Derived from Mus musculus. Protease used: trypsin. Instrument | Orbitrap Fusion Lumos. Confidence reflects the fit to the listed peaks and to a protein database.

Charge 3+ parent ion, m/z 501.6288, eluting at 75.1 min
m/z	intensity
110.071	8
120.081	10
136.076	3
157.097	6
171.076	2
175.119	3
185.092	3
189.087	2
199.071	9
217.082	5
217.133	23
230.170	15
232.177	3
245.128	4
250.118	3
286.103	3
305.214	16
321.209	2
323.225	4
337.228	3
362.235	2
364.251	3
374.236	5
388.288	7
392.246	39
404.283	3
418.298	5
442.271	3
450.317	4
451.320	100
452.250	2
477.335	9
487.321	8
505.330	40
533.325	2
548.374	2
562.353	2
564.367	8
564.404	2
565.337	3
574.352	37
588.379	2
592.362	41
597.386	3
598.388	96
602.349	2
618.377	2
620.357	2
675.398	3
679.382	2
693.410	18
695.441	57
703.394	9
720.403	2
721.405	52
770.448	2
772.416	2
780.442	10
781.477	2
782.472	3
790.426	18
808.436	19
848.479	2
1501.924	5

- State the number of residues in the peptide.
  The peptide is 8 residues long.

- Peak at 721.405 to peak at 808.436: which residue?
  The interval measures 87.031 and matches serine (S), residue mass 87.032.

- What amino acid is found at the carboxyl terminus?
  Lysine, symbol K.

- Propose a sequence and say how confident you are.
  [TMTpro]-SLSESPFK[TMTpro]
Match confidence: 99%
Also possible: -

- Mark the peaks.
  451.320 y1 | 598.388 y2 | 695.441 y3 | 721.405 b4 | 592.362 b3 | 505.330 b2 | 392.246 b1 | 574.352 b3-H2O | 217.133 int PF-CO | 808.436 b5 | 693.410 a4 | 790.426 b5-H2O | 305.214 whole tag | 120.081 imm. F | 780.442 a5 | 703.394 b4-H2O | 477.335 a2 | 199.071 int SE-H2O | 564.367 a3 | 487.321 b2-H2O | 157.097 int SP-CO | 217.082 int SE | 245.128 int PF | 364.251 a1 | 782.472 y4 | 185.092 int SP | 189.087 int SE-CO